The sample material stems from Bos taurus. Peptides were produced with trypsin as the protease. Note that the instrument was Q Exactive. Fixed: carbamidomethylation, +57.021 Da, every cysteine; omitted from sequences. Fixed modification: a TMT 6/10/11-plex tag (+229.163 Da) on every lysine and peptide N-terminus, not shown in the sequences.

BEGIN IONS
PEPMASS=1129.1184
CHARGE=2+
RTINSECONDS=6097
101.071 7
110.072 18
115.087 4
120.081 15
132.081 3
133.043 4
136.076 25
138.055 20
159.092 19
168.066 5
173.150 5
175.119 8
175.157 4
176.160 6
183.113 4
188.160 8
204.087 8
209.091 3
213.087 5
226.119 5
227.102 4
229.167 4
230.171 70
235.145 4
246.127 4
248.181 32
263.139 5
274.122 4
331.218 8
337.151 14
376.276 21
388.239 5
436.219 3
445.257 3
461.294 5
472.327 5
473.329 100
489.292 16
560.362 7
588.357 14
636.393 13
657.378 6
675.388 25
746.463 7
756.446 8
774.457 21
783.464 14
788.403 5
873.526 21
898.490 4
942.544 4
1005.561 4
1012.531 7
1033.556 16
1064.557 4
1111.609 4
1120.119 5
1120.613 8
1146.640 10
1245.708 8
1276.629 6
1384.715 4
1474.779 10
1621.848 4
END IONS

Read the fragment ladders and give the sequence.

The 2+ precursor ion, m/z 1129.1184, has neutral mass 2256.222 Da.

y series, read from the C-terminus, beginning at water plus a proton (19.018):
y1 376.276: +357.258 = K(+229.16)
y2 473.329: +97.053 = P
y3 636.393: +163.064 = Y
y4 783.464: +147.071 = F
y5 898.490: +115.026 = D
y6 1012.531: +114.041 = N
y7 1111.609: +99.078 = V
y9 1384.715: +273.106 = possibly C(+57.02) + L/I, or S + W
The gap from the last y ion to the whole peptide (MH+) is 872.51, which corresponds to unidentified residues

b series, read from the N-terminus, starting from a proton (1.007):
b1 331.218: +330.211 = T with the terminal +229.16
b2 388.239: +57.021 = G
b3 489.292: +101.053 = T
b4 588.357: +99.065 = V
b5 675.388: +87.031 = S
b6 774.457: +99.069 = V
b7 873.526: +99.069 = V
b8 1033.556: +160.030 = C(+57.02)
b9 1146.640: +113.084 = L/I
b10 1245.708: +99.068 = V
b12 1474.779: +229.071 = possibly D + N
b13 1621.848: +147.069 = F
MH+ minus water minus the last b ion: 617.37 = unidentified residues

matched_peptide = TGTVSVVCLVNDFYPK; calculated_mass = 2256.223 Da. The masses do not tell L from I, so that choice is not read from the ladders.

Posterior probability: 0.99
Explained peaks:
473.329 → y2
230.171 → intact tag
136.076 → Y immonium
675.388 → b5
376.276 → y1
774.457 → b6
873.526 → b7
489.292 → b3
1033.556 → b8
120.081 → F immonium
783.464 → y4
588.357 → b4
636.393 → y3
1474.779 → b12
1146.640 → b9
331.218 → b1
1245.708 → b10
1120.613 → precursor-NH3++
756.446 → b6-H2O
746.463 → a6
1012.531 → y6
560.362 → a4
657.378 → b5-H2O
461.294 → a3
388.239 → b2
1120.119 → precursor-H2O++
1384.715 → y9
1621.848 → b13
246.127 → int. CL-CO
898.490 → y5
1111.609 → y7
1005.561 → a8
274.122 → int. CL
133.043 → C(cam) immonium